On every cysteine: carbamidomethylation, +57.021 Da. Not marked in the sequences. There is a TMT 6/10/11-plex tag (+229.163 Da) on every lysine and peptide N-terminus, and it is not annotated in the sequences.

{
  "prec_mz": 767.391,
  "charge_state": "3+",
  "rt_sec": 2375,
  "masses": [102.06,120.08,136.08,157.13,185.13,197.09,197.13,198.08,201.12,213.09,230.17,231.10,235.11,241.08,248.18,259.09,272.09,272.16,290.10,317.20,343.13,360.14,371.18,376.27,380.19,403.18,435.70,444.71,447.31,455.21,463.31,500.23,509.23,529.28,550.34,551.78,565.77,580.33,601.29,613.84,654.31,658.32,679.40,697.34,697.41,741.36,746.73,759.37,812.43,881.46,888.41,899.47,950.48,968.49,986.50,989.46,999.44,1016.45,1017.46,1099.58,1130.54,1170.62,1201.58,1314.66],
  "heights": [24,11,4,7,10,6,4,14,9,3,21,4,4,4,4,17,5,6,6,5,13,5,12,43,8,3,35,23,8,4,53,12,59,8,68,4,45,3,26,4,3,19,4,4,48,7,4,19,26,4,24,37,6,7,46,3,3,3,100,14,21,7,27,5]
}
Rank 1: SPDETEEIALSSDFSSK, 99%
Elemental formula: C93[13C]8H160N20[15N]2O38; Calculated mass: 2299.1473 Da; Intensity explained: 71%; Neutral mass: 2299.151 Da; Residues whose order the peaks leave open: P2-D3
Peak labels: [(102.06, "imm E"), (120.08, "imm F"), (157.13, "IA-CO internal"), (185.13, "IA internal"), (201.12, "LS internal"), (213.09, "PD internal"), (230.17, "tag ion"), (231.10, "ET internal"), (235.11, "FS internal"), (241.08, "EE-H2O internal"), (259.09, "EE internal"), (272.09, "SSD-H2O internal"), (272.16, "ALS internal"), (290.10, "SSD internal"), (317.20, "b1"), (360.14, "ETE internal"), (376.27, "y1"), (403.18, "LSSD internal"), (463.31, "y2"), (529.28, "b3"), (550.34, "y3"), (658.32, "b4"), (679.40, "y4-H2O"), (697.41, "y4"), (741.36, "b5-H2O"), (759.37, "b5"), (812.43, "y5"), (881.46, "y6-H2O"), (888.41, "b6"), (899.47, "y6"), (968.49, "y7-H2O"), (986.50, "y7"), (989.46, "a7"), (999.44, "b7-H2O"), (1017.46, "b7"), (1099.58, "y8"), (1130.54, "b8"), (1170.62, "y9"), (1201.58, "b9"), (1314.66, "b10")]

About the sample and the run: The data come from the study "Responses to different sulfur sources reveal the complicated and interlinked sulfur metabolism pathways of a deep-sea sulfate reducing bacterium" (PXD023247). The sample under study is from Oceanidesulfovibrio marinus. Sample conditions: run type: fraction series; strain: CS1; material: cells. Digestion was done with trypsin. The spectra come from Q Exactive Plus, and fragmentation was by HCD.